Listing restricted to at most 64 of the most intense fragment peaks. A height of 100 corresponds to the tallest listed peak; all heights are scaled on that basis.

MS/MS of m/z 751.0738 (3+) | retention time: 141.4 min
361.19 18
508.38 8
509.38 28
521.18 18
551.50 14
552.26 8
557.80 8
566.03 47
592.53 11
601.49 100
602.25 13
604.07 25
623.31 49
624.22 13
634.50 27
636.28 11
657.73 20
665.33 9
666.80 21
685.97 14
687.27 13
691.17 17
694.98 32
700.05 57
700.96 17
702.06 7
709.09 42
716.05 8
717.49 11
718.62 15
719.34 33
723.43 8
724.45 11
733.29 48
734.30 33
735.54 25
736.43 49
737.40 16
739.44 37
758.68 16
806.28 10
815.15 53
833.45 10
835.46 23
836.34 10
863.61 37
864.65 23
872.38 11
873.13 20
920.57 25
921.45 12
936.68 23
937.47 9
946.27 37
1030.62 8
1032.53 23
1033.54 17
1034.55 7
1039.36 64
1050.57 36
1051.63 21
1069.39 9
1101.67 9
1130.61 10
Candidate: (+229.16)-AYVATQGPLANTVIDFWR, probability 99%
Elemental formula: C102[13C]4H160N25[15N]O28; Calculated mass: 2250.2000 Da; Mass error: -0.2 ppm; Matched intensity: 58%; Organism: Homo sapiens
Fragment annotation:
mz,ion
601.49,b10++
1039.36,b17++
700.05,b12-H2O++
815.15,b14++
623.31,y4+
736.43,y5+
566.03,b9++
709.09,b12++
863.61,b6+ or b15-H2O++
946.27,b16++
1050.57,y8+
694.98,y12++
634.50,b4+
920.57,b7+
835.46,y6+
936.68,y7+
1051.63,y8+ 13C
361.19,y2+
758.68,b13++
737.40,y5+ 13C
624.22,y4+ 13C
921.45,b7+ 13C
717.49,b5-H2O+
592.53,b10-H2O++
836.34,y6+ 13C
1130.61,b9+
508.38,y3+

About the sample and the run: The sample comes from Homo sapiens. Sample details: fraction: 2. The protein sample was treated with trypsin for digestion. For these measurements the instrument was Orbitrap Fusion Lumos and fragmentation was done by CID. Fragments were measured at unit resolution, so match them within 0.5 m/z.